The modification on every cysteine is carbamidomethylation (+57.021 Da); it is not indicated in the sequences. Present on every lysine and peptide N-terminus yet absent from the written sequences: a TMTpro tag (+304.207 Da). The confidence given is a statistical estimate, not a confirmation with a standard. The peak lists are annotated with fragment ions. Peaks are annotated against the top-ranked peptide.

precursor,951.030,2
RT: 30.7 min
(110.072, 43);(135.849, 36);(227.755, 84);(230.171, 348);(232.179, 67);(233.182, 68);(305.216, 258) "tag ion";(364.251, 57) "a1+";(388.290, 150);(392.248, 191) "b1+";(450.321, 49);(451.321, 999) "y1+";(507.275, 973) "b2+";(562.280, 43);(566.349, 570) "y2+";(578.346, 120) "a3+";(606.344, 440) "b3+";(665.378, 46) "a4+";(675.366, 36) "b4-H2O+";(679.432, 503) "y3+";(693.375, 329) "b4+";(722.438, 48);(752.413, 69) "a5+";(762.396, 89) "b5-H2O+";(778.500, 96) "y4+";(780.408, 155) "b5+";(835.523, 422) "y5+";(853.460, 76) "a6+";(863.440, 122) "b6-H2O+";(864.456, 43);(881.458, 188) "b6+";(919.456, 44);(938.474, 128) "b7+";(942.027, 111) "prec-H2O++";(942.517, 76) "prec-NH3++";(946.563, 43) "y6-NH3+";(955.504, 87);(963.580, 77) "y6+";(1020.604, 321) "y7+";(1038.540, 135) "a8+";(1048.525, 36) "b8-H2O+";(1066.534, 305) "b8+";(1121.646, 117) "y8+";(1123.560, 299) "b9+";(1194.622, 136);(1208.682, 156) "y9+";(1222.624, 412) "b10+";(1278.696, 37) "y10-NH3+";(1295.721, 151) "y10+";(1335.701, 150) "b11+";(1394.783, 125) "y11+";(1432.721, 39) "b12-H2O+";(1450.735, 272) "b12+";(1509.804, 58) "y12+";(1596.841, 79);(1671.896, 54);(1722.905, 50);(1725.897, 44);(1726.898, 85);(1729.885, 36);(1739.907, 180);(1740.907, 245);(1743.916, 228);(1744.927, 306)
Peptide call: SDVSSTGQGVIDK
Confidence in the match: 99%
Modified residues: only the fixed ones; Calculated monoisotopic mass: 1900.0399 Da; Protein match: Nuclear receptor coactivator 2 (NCOA2, Q15596); Position in protein: 100-112; Taxon: Homo sapiens; Observed mass: 1900.045 Da; Order not shown by the fragments: none

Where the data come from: Sample species: Homo sapiens. Sample details: material: cells. For digestion, trypsin was used. Peptides were fragmented with HCD.